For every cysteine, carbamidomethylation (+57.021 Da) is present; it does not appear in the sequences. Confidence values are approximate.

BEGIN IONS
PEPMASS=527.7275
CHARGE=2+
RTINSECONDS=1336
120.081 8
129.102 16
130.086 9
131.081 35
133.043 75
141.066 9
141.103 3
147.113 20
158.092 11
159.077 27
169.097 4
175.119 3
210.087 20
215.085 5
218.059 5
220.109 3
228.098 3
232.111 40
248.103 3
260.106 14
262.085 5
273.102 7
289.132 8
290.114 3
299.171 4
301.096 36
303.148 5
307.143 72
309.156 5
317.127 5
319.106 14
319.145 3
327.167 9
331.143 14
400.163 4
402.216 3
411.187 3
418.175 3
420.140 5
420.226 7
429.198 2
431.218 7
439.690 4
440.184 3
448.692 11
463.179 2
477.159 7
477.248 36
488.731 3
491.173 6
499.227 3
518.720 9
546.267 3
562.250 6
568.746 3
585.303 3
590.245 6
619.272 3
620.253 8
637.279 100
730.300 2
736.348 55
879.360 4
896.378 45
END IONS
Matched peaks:
- 147.113: y1
- 307.143: y2
- 420.226: y3
- 477.248: y4
- 637.279: y5
- 319.145: y5++
- 736.348: y6
- 896.378: y7
- 448.692: y7++
- 159.077: b2
- 319.106: b3
- 418.175: b4
- 129.102: y1-H2O
- 130.086: y1-NH3
- 289.132: y2-H2O
- 290.114: y2-NH3
- 402.216: y3-H2O
- 620.253: y5-NH3
- 879.360: y7-NH3
- 440.184: y7-NH3++
- 141.066: b2-H2O
- 301.096: b3-H2O
- 400.163: b4-H2O
- 730.300: b7-H2O
- 131.081: a2
- 518.720: prec-H2O++
- 218.059: internal-CG
- 232.111: internal-CV-CO
- 260.106: internal-CV
- 262.085: internal-TC
- 317.127: internal-VCG
- 331.143: internal-CGI
- 477.159: internal-CVCG
- 491.173: internal-CGIC
- 133.043: imm(C(cam))
Peptide: GTCVCGICK - 0.99
Modified residues: only the fixed ones
Elemental formula: C40H71N13O14S3
Precursor mass error: -0.1 ppm
Backbone bonds with an ion: 7 of 8
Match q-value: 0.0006
Protein's organism: Dicentrarchus labrax

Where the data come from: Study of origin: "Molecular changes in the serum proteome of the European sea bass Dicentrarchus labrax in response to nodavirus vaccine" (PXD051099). The sample was taken from Dicentrarchus labrax. The sample: material: blood serum. Proteins were subjected to digestion with trypsin. The data come from Orbitrap Exploris 480.